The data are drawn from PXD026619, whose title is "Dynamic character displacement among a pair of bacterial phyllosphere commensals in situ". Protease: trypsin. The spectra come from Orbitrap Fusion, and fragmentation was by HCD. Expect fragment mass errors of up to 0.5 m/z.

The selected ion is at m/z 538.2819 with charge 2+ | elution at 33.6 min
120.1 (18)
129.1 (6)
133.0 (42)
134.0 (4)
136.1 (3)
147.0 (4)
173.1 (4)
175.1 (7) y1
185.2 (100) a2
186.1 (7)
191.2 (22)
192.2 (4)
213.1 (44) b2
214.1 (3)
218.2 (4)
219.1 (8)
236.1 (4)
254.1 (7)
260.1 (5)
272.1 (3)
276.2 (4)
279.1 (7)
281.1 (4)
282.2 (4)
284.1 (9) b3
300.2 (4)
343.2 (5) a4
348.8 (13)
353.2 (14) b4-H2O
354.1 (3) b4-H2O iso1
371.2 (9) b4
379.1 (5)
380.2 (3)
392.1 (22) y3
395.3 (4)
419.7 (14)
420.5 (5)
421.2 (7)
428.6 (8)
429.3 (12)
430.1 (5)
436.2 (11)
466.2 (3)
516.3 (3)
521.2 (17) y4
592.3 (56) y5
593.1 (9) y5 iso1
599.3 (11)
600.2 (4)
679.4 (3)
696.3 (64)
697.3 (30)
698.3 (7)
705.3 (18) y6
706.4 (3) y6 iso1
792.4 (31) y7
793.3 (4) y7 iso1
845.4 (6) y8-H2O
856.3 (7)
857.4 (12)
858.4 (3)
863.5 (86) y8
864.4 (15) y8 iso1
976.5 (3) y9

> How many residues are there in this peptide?
The peptide has 10 residues.

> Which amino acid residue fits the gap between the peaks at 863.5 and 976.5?
With a residue mass of 113.1, leucine or isoleucine (L/I) matches the gap of 113.0.

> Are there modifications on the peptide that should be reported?
Yes, report carbamidomethylation on C9.

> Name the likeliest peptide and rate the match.
1. VIASIAEGC(+57.02)R [0.99]

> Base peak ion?
Peak at m/z 185.2, assigned a2: the first 2 residues (VI), charge 1+, minus CO.

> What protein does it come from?
Phosphoribosylformylglycinamidine cyclo-ligase (purM, A0A7Y7URL1, Sphingomonas sanguinis), residues 136 to 145; number of other genes with the same peptide: 1.

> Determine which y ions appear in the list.
y1, y3, y4, y5, y6, y7, y8 and y9.